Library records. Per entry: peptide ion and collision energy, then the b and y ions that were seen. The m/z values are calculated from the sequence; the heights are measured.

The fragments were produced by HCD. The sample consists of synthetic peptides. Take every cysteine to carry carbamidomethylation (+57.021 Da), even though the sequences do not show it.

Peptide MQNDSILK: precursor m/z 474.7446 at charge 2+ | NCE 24
Mz = 147.11 height = 13 assignment = y1
Mz = 260.11 height = 38 assignment = b2
Mz = 260.20 height = 8 assignment = y2
Mz = 373.28 height = 2 assignment = y3
Mz = 374.15 height = 3 assignment = b3
Mz = 409.22 height = 16 assignment = y7^2
Mz = 460.31 height = 7 assignment = y4
Mz = 489.18 height = 3 assignment = b4
Mz = 575.34 height = 8 assignment = y5
Mz = 576.21 height = 1 assignment = b5
Mz = 689.38 height = 100 assignment = y6
Mz = 802.38 height = 2 assignment = b7
Mz = 817.44 height = 43 assignment = y7

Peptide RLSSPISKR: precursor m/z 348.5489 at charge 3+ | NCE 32
Mz = 175.12 height = 32 assignment = y1
Mz = 195.63 height = 2 assignment = y3^2
Mz = 270.19 height = 4 assignment = b2
Mz = 300.70 height = 3 assignment = y5^2
Mz = 303.21 height = 6 assignment = y2
Mz = 357.22 height = 10 assignment = b3
Mz = 390.25 height = 74 assignment = y3
Mz = 444.26 height = 100 assignment = b4
Mz = 503.33 height = 24 assignment = y4
Mz = 600.38 height = 8 assignment = y5
Mz = 654.39 height = 1 assignment = b6

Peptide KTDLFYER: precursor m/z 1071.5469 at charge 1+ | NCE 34
Mz = 175.12 height = 37 assignment = y1
Mz = 230.15 height = 2 assignment = b2
Mz = 304.16 height = 5 assignment = y2
Mz = 345.18 height = 4 assignment = b3
Mz = 458.26 height = 5 assignment = b4
Mz = 467.22 height = 5 assignment = y3
Mz = 605.33 height = 10 assignment = b5
Mz = 614.29 height = 6 assignment = y4
Mz = 727.38 height = 100 assignment = y5
Mz = 768.39 height = 7 assignment = b6
Mz = 842.40 height = 7 assignment = y6
Mz = 897.44 height = 7 assignment = b7
Mz = 943.45 height = 2 assignment = y7